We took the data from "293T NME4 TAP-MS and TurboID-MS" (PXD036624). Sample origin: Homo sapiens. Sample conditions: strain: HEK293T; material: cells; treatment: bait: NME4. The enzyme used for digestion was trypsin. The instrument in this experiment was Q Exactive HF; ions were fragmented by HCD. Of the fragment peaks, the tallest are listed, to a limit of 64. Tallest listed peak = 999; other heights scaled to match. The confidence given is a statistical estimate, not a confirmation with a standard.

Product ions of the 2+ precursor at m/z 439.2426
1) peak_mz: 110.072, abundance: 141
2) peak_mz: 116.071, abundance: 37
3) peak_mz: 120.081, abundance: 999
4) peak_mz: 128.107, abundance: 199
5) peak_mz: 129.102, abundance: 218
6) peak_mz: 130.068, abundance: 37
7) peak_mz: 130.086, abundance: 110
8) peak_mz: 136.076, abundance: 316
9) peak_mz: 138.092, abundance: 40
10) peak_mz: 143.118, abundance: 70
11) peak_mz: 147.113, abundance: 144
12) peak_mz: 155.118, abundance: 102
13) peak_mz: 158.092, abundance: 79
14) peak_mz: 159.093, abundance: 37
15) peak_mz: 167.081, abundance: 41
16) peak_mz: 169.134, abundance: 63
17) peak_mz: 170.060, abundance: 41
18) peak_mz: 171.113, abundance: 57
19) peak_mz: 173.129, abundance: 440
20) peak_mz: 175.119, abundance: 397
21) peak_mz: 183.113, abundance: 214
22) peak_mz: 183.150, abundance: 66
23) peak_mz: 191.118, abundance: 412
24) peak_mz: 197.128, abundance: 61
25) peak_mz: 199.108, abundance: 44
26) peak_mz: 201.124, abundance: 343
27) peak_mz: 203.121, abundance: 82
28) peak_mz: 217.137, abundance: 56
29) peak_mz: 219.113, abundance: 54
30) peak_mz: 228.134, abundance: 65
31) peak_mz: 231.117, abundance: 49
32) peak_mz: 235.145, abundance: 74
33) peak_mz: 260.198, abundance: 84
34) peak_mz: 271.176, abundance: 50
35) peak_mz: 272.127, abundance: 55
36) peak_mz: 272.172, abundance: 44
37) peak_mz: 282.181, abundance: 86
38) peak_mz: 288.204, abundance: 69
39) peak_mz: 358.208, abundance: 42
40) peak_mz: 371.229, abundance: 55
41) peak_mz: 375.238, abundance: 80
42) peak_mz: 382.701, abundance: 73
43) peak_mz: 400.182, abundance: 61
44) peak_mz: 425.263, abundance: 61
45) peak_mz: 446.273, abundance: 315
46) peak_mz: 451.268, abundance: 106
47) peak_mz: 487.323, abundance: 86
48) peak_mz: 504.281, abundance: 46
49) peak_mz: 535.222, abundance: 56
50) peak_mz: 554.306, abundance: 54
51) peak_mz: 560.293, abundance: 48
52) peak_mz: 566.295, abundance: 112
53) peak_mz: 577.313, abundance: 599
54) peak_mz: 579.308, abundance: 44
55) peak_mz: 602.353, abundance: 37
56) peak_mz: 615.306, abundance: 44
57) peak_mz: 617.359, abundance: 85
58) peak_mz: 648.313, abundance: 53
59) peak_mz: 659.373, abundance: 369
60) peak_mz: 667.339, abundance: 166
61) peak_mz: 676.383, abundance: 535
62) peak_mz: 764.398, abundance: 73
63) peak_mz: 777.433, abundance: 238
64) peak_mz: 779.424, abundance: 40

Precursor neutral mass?
The neutral mass is 876.471 Da, from (m/z − 1.00728) × 2.

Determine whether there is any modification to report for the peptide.
The answer is no.

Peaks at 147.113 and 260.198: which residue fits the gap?
The peaks are 113.085 apart, matching leucine or isoleucine (L/I) with residue mass 113.084.

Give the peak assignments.
147.113: y1 +K
260.198: y2 +L
487.323: y4 +VQ
602.353: y5 +D
659.373: y6 +G
219.113: b2 +AF
129.102: y1-H2O
130.086: y1-NH3
371.229: y3-NH3
191.118: a2
272.127: int(GDV)
400.182: int(GDVQ)
120.081: immonium F

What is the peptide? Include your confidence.
AFGDVQLK
Estimated probability: 99%
Probably co-isolated: VTVMASLR (2+, m/z 438.75): y1 175.119, b2 201.124, y2 288.204, y3 375.238, y4 446.273, y5 577.313, y6 676.383, y7 777.433